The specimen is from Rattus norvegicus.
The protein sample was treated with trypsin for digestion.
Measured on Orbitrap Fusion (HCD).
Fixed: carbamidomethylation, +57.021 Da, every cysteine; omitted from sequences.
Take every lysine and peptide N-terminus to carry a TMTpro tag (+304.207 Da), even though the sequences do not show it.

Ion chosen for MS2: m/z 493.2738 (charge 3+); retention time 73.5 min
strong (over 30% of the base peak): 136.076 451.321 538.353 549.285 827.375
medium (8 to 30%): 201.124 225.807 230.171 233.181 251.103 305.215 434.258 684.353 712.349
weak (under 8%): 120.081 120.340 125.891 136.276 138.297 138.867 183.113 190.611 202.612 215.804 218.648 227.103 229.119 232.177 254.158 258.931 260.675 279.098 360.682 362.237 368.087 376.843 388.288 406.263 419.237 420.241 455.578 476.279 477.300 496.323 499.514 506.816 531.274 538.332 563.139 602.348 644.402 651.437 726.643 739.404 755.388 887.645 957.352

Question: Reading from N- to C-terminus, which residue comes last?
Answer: K, that is, lysine.

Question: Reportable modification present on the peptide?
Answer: None.

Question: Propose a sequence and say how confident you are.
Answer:
#1 EDYDLSK - 0.95

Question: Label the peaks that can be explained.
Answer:
* 136.076 = imm(Y)
* 183.113 = int(LS-H2O)
* 201.124 = int(LS)
* 229.119 = int(DL)
* 251.103 = int(DY-CO)
* 260.675 = y(2)-H2O^2
* 279.098 = int(DY)
* 305.215 = tag ion
* 406.263 = a(1)
* 434.258 = b(1)
* 451.321 = y(1)
* 531.274 = b(2)-H2O
* 538.353 = y(2)
* 549.285 = b(2)
* 651.437 = y(3)
* 684.353 = a(3)
* 712.349 = b(3)
* 739.404 = precursor^2
* 827.375 = b(4)

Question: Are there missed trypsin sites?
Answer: Missed sites: 0.

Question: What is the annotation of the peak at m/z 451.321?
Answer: Assignment for m/z 451.321: y(1), i.e. the last residue (K), charge 1+.

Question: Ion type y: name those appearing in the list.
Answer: y1, y2 and y3.

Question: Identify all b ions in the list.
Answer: b1, b2, b3 and b4.